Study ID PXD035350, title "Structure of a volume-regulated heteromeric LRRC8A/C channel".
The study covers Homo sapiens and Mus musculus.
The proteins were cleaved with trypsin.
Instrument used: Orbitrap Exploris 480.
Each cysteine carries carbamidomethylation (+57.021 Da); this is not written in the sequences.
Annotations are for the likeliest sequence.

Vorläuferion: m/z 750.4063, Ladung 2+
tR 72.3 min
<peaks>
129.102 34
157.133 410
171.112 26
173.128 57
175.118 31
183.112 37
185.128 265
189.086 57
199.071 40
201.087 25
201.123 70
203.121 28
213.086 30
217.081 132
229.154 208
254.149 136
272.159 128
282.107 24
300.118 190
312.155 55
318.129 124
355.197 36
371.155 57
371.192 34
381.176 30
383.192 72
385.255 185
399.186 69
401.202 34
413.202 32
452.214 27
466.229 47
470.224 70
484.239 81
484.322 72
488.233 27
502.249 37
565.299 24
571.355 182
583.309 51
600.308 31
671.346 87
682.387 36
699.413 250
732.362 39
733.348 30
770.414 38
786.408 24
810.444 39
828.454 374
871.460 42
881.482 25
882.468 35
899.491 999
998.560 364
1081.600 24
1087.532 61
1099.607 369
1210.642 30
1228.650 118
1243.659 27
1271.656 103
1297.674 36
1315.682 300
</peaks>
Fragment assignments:
ion	m/z
a2	157.133
internal VA	171.112
internal LS-CO	173.128
internal LS-H2O	183.112
b2	185.128
internal SE-CO	189.086
internal SE-H2O	199.071
internal AE	201.087
internal LS	201.123
internal SE	217.081
y2	229.154
b3-H2O	254.149
b3	272.159
internal SET-H2O	300.118
internal SET	318.129
b4-H2O	383.192
y3	385.255
b4	401.202
b5-H2O	484.239
y4	484.322
b5	502.249
y5	571.355
b6-H2O	583.309
y6-NH3	682.387
y6	699.413
y7-H2O	810.444
y7	828.454
y8-H2O	881.482
y8-NH3	882.468
y8	899.491
y9	998.560
y10-H2O	1081.600
y10	1099.607
y11-H2O	1210.642
y11	1228.650
a12	1243.659
b12	1271.656
y12-H2O	1297.674
y12	1315.682
What it could be:
#1 ALSETVAEQSVRPL, very strong, 99%
PTMs: none; Elemental formula: C64H110N18O23; Intensity explained: 85%; Cleavages seen: 11 of 13; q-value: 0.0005; Specificity: one end was not made by the enzyme; Residues whose order the peaks leave open: A1-L2, P13-L14